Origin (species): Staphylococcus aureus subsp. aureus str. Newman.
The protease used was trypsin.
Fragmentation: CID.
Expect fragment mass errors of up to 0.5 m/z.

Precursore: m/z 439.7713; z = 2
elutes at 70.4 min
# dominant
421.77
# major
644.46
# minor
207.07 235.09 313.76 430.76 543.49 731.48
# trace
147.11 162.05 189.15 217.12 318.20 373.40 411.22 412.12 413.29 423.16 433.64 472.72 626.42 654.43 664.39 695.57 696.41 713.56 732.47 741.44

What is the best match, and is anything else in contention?
FSTGLLLK
Match confidence: secure
Alternative assignments: -

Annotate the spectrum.
147.11	y(1)
207.07	a(2)
235.09	b(2)
313.76	y(6)-H2O++
318.20	b(3)-H2O
430.76	precursor-H2O++
543.49	y(5)
626.42	y(6)-H2O
644.46	y(6)
731.48	y(7)

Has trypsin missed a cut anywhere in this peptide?
The peptide contains none.

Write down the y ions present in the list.
y1, y5, y6 and y7.